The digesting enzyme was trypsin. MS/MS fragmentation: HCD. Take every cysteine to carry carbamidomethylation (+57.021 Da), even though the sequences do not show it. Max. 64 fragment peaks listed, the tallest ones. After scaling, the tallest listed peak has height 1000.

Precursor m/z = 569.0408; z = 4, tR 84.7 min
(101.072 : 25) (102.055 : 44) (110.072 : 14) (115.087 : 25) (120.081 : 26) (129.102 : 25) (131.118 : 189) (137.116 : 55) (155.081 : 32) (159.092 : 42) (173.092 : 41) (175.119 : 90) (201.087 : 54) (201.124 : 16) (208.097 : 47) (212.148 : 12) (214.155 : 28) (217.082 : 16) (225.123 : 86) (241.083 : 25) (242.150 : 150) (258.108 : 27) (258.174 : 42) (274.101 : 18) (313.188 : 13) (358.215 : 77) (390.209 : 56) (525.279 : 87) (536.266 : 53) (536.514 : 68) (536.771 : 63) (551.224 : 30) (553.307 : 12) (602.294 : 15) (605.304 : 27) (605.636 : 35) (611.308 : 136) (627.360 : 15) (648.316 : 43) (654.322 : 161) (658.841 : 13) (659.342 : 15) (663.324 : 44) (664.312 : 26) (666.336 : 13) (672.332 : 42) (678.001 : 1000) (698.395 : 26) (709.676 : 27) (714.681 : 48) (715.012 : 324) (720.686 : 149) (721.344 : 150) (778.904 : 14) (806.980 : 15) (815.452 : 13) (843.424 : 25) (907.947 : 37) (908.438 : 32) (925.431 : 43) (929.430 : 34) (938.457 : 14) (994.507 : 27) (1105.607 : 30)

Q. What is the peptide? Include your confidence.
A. LQAEEETRLCAQEAEALRR - 0.99

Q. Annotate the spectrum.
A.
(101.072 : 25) [imm(Q)] (102.055 : 44) [imm(E)] (110.072 : 14) [unassigned] (115.087 : 25) [unassigned] (120.081 : 26) [unassigned] (129.102 : 25) [unassigned] (131.118 : 189) [unassigned] (137.116 : 55) [unassigned] (155.081 : 32) [unassigned] (159.092 : 42) [unassigned] (173.092 : 41) [internal AE-CO] (175.119 : 90) [y1] (201.087 : 54) [internal AE] (201.124 : 16) [unassigned] (208.097 : 47) [unassigned] (212.148 : 12) [unassigned] (214.155 : 28) [a2] (217.082 : 16) [unassigned] (225.123 : 86) [b2-NH3] (241.083 : 25) [unassigned] (242.150 : 150) [b2] (258.108 : 27) [internal QE] (258.174 : 42) [y4²⁺] (274.101 : 18) [unassigned] (313.188 : 13) [b3] (358.215 : 77) [y6²⁺] (390.209 : 56) [unassigned] (525.279 : 87) [y13³⁺] (536.266 : 53) [unassigned] (536.514 : 68) [unassigned] (536.771 : 63) [unassigned] (551.224 : 30) [unassigned] (553.307 : 12) [unassigned] (602.294 : 15) [y10²⁺] (605.304 : 27) [unassigned] (605.636 : 35) [unassigned] (611.308 : 136) [y15³⁺] (627.360 : 15) [y5-NH3] (648.316 : 43) [unassigned] (654.322 : 161) [y16³⁺] (658.841 : 13) [y11²⁺] (659.342 : 15) [y11²⁺+i] (663.324 : 44) [unassigned] (664.312 : 26) [unassigned] (666.336 : 13) [unassigned] (672.332 : 42) [unassigned] (678.001 : 1000) [y17³⁺] (698.395 : 26) [y6-NH3] (709.676 : 27) [unassigned] (714.681 : 48) [unassigned] (715.012 : 324) [unassigned] (720.686 : 149) [y18³⁺] (721.344 : 150) [unassigned] (778.904 : 14) [y13-NH3²⁺] (806.980 : 15) [unassigned] (815.452 : 13) [unassigned] (843.424 : 25) [y14-NH3²⁺] (907.947 : 37) [y15-NH3²⁺] (908.438 : 32) [unassigned] (925.431 : 43) [unassigned] (929.430 : 34) [unassigned] (938.457 : 14) [unassigned] (994.507 : 27) [unassigned] (1105.607 : 30) [unassigned]

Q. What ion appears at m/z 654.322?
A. The signal at m/z 654.322 is annotated y16³⁺: the last 16 residues (EEETRLCAQEAEALRR), charge 3+.

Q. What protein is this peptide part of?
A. Synemin (SYNM, O15061), residues 221 to 239.

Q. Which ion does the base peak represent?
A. Peak at m/z 678.001, assigned y17³⁺: the last 17 residues (AEEETRLCAQEAEALRR), charge 3+.

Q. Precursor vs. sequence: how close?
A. Calc. m/z 569.0380, error +4.9 ppm.